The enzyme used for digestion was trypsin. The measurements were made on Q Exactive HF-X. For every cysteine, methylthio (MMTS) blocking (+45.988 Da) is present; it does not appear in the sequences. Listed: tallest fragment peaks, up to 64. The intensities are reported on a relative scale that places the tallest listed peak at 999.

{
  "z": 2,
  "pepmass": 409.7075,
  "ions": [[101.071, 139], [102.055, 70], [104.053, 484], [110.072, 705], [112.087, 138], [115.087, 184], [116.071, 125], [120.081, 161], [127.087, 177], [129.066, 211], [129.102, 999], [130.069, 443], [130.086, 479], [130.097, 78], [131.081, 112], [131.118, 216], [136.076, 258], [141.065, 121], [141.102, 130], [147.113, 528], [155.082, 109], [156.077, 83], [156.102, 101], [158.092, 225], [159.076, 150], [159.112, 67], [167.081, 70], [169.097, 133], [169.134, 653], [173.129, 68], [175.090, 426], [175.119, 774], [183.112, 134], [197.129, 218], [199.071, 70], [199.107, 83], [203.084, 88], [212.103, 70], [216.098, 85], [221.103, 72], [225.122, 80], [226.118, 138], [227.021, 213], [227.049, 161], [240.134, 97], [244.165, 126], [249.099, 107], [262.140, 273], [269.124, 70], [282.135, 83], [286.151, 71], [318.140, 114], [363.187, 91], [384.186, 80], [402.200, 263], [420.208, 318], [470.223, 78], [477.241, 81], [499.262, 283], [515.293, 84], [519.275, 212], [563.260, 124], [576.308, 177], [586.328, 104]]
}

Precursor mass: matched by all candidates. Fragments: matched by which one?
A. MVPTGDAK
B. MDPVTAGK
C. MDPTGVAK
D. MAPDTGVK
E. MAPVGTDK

E; MAPVGTDK. Matching b and y ions: 1 for A, 1 for B, 1 for C, 3 for D and 6 for E.

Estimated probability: 99%
Explained peaks:
129.102 y1-H2O+
147.113 y1+
104.053 imm M
130.086 y1-NH3+
175.090 a2+
420.208 y4+
262.140 y2+
402.200 y4-H2O+
519.275 y5+
363.187 y3+
203.084 b2+
470.223 int. PVGTD